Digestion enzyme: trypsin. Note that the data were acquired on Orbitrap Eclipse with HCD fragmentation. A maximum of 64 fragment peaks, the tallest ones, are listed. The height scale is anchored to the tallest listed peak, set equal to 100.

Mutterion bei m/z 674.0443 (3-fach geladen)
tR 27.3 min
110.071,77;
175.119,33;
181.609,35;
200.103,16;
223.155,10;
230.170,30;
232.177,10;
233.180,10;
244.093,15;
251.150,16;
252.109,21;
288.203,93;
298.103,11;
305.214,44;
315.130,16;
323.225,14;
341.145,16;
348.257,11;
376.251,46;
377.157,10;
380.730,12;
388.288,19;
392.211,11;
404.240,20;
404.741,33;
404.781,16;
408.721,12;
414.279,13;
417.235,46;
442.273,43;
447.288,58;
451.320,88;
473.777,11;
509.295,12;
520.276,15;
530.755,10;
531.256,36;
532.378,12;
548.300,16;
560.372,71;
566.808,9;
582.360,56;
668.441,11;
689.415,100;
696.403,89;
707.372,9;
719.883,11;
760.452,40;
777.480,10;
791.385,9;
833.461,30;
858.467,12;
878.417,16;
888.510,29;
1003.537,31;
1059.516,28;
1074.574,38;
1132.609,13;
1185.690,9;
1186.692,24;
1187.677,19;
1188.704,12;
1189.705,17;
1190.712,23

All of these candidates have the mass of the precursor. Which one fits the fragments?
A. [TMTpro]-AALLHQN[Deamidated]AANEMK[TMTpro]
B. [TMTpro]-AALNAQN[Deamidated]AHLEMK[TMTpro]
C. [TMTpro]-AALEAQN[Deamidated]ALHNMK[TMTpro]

C, which is [TMTpro]-AALEAQN[Deamidated]ALHNMK[TMTpro].

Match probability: 99%
Ion assignments: 110.07 imm. H; 200.10 internal-AQ; 223.16 internal-LH-CO; 244.09 internal-QN[Deamidated]; 251.15 internal-LH; 252.11 internal-HN; 305.21 tag ion; 315.13 internal-AQN[Deamidated]; 348.26 a(1); 376.25 b(1); 408.72 y(4)-NH3 2+; 417.24 y(4) 2+; 447.29 b(2); 451.32 y(1); 473.78 y(5) 2+; 509.30 y(6) 2+; 532.38 a(3); 560.37 b(3); 566.81 y(7) 2+; 582.36 y(2); 689.42 b(4); 696.40 y(3); 719.88 b(11) 2+; 760.45 b(5); 833.46 y(4); 888.51 b(6); 1003.54 b(7); 1074.57 b(8); 1132.61 y(7)